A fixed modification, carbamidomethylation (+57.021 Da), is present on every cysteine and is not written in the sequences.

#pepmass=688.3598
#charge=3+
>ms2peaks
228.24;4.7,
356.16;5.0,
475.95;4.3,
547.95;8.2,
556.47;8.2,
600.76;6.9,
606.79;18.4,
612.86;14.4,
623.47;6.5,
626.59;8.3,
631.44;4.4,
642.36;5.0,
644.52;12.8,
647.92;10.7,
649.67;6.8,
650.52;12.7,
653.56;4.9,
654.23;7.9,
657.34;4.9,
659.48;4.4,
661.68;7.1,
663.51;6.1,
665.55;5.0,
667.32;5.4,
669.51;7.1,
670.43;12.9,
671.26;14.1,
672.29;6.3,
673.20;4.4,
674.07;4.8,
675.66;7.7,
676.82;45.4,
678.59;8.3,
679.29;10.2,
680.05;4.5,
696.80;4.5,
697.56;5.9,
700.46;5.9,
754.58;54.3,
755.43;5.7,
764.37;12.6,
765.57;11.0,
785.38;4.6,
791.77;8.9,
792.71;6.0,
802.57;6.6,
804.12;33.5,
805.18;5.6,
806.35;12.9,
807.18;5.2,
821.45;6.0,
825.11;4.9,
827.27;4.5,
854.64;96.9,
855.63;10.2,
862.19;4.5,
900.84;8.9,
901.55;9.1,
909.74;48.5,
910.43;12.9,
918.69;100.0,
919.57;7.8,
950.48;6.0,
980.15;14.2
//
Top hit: NLQTVDFNIFEPSINRR [0.90]
Modifications: none | Chemical formula: C91H143N27O28 | Monoisotopic mass: 2062.0596 Da | Matched intensity: 49% | Bonds covered: 7 of 16 | Measured neutral mass: 2062.058 Da | Order taken from the database: N8-R17
Fragment assignments: 623.47 -> y(10)^2+, 754.58 -> y(12)^2+ +DF, 804.12 -> y(13)^2+ +V, 854.64 -> y(14)^2+ +T, 918.69 -> y(15)^2+ +Q, 612.86 -> y(15)^3+, 650.52 -> y(16)^3+ +L, 228.24 -> b(2) +NL, 356.16 -> b(3) +Q, 556.47 -> b(5) +TV, 671.26 -> b(6) +D, 909.74 -> y(15)-18^2+, 672.29 -> b(6) M+1

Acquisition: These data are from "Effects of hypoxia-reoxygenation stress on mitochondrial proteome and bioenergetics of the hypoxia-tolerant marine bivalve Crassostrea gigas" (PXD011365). Sampled organism(s): Magallana gigas. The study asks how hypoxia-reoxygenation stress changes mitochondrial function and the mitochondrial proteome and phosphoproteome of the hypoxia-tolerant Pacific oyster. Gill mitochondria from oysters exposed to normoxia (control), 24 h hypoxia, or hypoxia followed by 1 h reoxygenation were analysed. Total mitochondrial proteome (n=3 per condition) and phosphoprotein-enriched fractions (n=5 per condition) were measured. The sample: material: gill mitochondria; extract: phosphoprotein-enriched mitochondrial proteins. For digestion, trypsin was used. Expect fragment mass errors of up to 0.5 m/z.